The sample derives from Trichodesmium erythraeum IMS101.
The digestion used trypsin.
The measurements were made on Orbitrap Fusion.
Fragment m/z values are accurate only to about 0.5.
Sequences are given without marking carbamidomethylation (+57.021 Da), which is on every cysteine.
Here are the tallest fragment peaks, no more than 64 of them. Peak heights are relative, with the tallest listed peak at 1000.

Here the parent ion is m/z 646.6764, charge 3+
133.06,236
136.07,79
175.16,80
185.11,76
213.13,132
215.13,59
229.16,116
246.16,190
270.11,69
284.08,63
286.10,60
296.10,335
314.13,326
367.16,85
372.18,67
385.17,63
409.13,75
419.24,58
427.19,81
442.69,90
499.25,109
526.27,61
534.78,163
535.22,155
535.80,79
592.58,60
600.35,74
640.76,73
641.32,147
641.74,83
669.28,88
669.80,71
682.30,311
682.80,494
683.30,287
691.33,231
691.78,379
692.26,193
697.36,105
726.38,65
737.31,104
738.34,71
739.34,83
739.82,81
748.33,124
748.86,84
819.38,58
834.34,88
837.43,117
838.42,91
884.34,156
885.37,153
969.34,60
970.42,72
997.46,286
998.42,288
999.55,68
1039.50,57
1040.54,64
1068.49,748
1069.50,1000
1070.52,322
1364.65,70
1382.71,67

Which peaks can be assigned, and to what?
133.06 y1+, 246.16 y2+, 669.80 y12++, 372.18 b3+, 600.35 b5+, 737.31 b6+, 884.34 b7+, 442.69 b7++, 997.46 b8+, 499.25 b8++, 1068.49 b9+, 534.78 b9++, 691.78 b12++, 748.33 b13++, 229.16 y2-NH3+, 427.19 y4-NH3+, 682.30 b12-H2O++, 739.34 b13-H2O++ or b13-NH3++, 136.07 imm Y

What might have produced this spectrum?
1. AYHLDHFLAPDTLVVLN: 0.99

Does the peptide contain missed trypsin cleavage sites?
None were missed.

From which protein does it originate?
Ferritin and Dps (dps, Q5GMY2), residues 164 to 180.

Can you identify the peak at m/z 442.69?
m/z 442.69 is identified as b7++, representing the first 7 residues (AYHLDHF), charge 2+.

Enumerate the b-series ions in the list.
b3, b5, b6, b7, b8, b9, b12 and b13.